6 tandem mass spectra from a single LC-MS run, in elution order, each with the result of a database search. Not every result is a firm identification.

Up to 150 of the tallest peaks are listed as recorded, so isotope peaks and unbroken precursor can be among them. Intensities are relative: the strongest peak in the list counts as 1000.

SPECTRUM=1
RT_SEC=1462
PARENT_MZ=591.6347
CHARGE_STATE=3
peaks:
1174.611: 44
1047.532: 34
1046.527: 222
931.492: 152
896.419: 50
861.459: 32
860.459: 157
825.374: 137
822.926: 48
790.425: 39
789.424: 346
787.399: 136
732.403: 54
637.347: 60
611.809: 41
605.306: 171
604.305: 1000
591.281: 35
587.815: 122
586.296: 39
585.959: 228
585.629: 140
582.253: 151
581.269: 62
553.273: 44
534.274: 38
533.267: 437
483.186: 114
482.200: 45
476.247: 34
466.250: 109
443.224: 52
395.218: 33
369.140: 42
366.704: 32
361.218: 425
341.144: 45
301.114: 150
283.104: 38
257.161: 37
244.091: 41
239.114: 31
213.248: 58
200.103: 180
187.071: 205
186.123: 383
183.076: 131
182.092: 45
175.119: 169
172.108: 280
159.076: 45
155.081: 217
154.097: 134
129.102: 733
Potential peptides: {"QAGENVKDAAGKAGDSVR": 0.99}
Calculated monoisotopic mass: 1771.8813 Da; Share of listed intensity explained: 83%
Fragment assignments: int. GE-CO at 159.076; a2 at 172.108; y1 at 175.119; b2-H2O at 182.092; b2-NH3 at 183.076; int. GK at 186.123; int. GE at 187.071; b2 at 200.103; b3-H2O at 239.114; int. EN at 244.091; y2-NH3 at 257.161; int. GEN-H2O at 283.104; int. GEN at 301.114; y3 at 361.218; y7^2 at 366.704; b4-NH3 at 369.140; y8^2 at 395.218; y10^2 at 466.250; y4 at 476.247; b5-H2O at 482.200; b5-NH3 at 483.186; y5 at 533.267; y5 M+1 at 534.274; b6-H2O at 581.269; b6-NH3 at 582.253; precursor-H2O^3 at 585.629; precursor-NH3^3 at 585.959; precursor-NH3^3 M+1 at 586.296; y12^2 at 587.815; y6 at 604.305; y6 M+1 at 605.306; b13-H2O^2 at 611.809; y13^2 at 637.347; y7 at 732.403; y16^2 at 787.399; y8 at 789.424; y8 M+1 at 790.425; y17^2 at 822.926; b8-NH3 at 825.374; y9 at 860.459; y9 M+1 at 861.459; b9-NH3 at 896.419; y10 at 931.492; y11 at 1046.527; y11 M+1 at 1047.532; y12 at 1174.611

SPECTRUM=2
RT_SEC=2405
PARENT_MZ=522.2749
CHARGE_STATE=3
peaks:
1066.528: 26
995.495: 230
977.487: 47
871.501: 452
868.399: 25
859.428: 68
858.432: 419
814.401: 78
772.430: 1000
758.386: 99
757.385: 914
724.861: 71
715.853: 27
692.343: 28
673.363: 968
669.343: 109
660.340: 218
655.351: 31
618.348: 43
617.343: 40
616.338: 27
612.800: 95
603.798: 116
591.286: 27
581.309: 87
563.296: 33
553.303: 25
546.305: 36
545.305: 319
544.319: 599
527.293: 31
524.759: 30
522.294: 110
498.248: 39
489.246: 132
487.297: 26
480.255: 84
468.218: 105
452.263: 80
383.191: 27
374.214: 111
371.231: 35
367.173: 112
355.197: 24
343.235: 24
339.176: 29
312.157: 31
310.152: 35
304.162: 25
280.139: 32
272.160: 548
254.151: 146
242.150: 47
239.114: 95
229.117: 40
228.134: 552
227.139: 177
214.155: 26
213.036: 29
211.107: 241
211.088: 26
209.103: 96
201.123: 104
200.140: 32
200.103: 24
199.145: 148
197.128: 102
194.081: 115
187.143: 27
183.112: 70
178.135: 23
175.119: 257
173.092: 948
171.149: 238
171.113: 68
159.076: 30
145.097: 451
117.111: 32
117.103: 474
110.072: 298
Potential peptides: {"VQLSAAHTPDQIER": 0.99}
Calculated monoisotopic mass: 1563.8005 Da; Share of listed intensity explained: 34%
Fragment assignments: imm H at 110.072; y1 at 175.119; a2 at 200.140; b2-NH3 at 211.107; b2 at 228.134; int. AAH at 280.139; y2 at 304.162; int. AHT at 310.152; int. SAAH at 367.173; y8-H2O^2 at 489.246; y8^2 at 498.248; y9-H2O^2 at 524.759; y4-H2O at 527.293; y4 at 545.305; y4 M+1 at 546.305; b6-NH3 at 553.303; y11-H2O^2 at 603.798; y11^2 at 612.800; y12^2 at 669.343; y13-NH3^2 at 724.861; y6 at 757.385; y6 M+1 at 758.386; y7 at 858.432; y8-H2O at 977.487; y8 at 995.495; y9 at 1066.528
Likely interfering peptide: TAVVEGLAQR, 2+, precursor 522.30. Ions: b2 at 173.092; b3 at 272.160; b4 at 371.231; y3 at 374.214; y4 at 487.297; y5 at 544.319; y6 at 673.363; y7 at 772.430; y8 at 871.501

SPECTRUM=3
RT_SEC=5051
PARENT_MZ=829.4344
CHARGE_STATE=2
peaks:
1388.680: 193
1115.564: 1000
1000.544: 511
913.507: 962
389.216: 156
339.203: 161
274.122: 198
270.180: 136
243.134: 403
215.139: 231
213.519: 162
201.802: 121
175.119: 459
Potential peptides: {"GVIC(cam)LDSPSGAIVVDR": 0.90}
Calculated monoisotopic mass: 1656.8505 Da; Share of listed intensity explained: 77%
Fragment assignments: y1 at 175.119; b3 at 270.180; int. IC(cam) at 274.122; y3 at 389.216; y9 at 913.507; y10 at 1000.544; y11 at 1115.564; y13 at 1388.680

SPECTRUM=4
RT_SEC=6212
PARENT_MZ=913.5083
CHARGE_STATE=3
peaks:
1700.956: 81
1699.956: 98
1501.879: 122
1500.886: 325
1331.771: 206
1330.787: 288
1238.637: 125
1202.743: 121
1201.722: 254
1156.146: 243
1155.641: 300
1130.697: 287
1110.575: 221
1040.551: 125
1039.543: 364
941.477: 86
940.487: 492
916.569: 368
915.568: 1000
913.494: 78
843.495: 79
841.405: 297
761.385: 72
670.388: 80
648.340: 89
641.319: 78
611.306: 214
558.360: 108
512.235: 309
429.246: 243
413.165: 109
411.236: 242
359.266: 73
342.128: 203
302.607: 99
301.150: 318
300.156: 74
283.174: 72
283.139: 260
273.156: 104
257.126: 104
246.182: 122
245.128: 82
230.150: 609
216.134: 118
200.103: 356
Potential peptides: {"AGATKPDEAVVAQGLEASKPFIAQLVK": 0.99}
Calculated monoisotopic mass: 2737.5014 Da; Share of listed intensity explained: 92%
Fragment assignments: b3 at 200.103; int. SK at 216.134; int. TK at 230.150; int. PF at 245.128; y2 at 246.182; int. AQG at 257.126; a4 at 273.156; b4-H2O at 283.139; int. EAV at 300.156; b4 at 301.150; int. PDE at 342.128; y3 at 359.266; b5-H2O at 411.236; int. PDEA at 413.165; b5 at 429.246; int. PDEAV at 512.235; y5 at 558.360; b13-NH3^2 at 611.306; b7 at 641.319; b14^2 at 648.340; int. PFIAQL at 670.388; b9 at 841.405; y8 at 915.568; y8 M+1 at 916.569; b10 at 940.487; b11 at 1039.543; b11 M+1 at 1040.551; b12 at 1110.575; y10 at 1130.697; y22^2 at 1155.641; y22^2 M+1 at 1156.146; y11 at 1201.722; b13 at 1238.637; y12 at 1330.787; y14 at 1500.886; y14 M+1 at 1501.879; y16 at 1699.956; y16 M+1 at 1700.956

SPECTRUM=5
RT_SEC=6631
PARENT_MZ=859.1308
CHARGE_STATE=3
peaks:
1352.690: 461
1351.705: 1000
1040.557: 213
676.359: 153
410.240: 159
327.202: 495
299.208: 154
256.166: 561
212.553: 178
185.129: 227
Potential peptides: {"LAAAITAVDDVALPVDHTLTADLNR": 0.60}
Fragment assignments: b2 at 185.129; b3 at 256.166; a4 at 299.208; b4 at 327.202; y12^2 at 676.359; b11 at 1040.557; y12 at 1351.705

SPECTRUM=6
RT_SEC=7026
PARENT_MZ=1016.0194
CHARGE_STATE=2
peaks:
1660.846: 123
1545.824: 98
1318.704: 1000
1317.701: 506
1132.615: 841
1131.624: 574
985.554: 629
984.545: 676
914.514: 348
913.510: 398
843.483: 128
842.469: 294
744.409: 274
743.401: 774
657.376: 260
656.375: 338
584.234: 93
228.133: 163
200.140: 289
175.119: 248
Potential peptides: {"NLGSDGGLWFAAVSPAAIER": 0.90}
Calculated monoisotopic mass: 2030.0221 Da; Share of listed intensity explained: 73%
Fragment assignments: y1 at 175.119; a2 at 200.140; b2 at 228.133; b7-NH3 at 584.234; y6 at 656.375; y6 M+1 at 657.376; y7 at 743.401; y7 M+1 at 744.409; y8 at 842.469; y9 at 913.510; y9 M+1 at 914.514; y10 at 984.545; y10 M+1 at 985.554; y11 at 1131.624; y12 at 1317.701

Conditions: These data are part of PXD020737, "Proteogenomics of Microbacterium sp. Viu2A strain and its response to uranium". This one is from Microbacterium sp. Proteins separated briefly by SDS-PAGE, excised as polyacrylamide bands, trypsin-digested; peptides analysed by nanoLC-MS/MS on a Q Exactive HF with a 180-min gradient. Recorded for this sample: strain: Viu2A. The digest was prepared with trypsin. Measurements were performed with Q Exactive HF as the instrument.